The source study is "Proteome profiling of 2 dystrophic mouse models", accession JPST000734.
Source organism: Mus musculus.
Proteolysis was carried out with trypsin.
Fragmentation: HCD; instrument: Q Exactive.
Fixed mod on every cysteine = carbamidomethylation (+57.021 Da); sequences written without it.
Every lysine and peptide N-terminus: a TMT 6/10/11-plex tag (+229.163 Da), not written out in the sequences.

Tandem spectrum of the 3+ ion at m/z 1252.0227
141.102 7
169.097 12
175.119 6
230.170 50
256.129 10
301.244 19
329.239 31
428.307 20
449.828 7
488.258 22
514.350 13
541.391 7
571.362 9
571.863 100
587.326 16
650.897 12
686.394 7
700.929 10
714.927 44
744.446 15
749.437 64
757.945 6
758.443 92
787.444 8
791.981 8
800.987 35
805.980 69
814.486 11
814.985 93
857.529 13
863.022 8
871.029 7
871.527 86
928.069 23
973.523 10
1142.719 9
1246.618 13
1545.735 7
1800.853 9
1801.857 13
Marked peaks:
internal PA-28: 141.102
internal PA: 169.097
y1: 175.119
whole tag: 230.170
internal PAS: 256.129
a1: 301.244
b1: 329.239
b2: 428.307
b4^2+: 449.828
y4: 488.258
b5^2+: 514.350
b3: 541.391
b6^2+: 571.863
y5: 587.326
b8^2+: 650.897
y6: 686.394
b9^2+: 714.927
b10-18^2+: 749.437
b10^2+: 758.443
y7: 787.444
b11-18^2+: 805.980
b11^2+: 814.985
b12-17^2+: 863.022
b12^2+: 871.527
b13^2+: 928.069
y8: 973.523
b6: 1142.719
y11: 1246.618
y14: 1545.735
y17: 1800.853
y17 isotope: 1801.857
Leading candidate: VVIKEDGTQSLIIVPASPSDSGEWTVVAQNR [0.99]
PTMs: only the fixed ones
Molecular formula: C160[13C]8H275N41[15N]2O53
Mass error: +2.9 ppm
Matched intensity: 89%
Bond coverage: 21 of 30
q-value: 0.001
Species: Mus musculus
Stretches of unproven order: G7-T8, P15-S17, P18-D20, S21-E23, A28-N30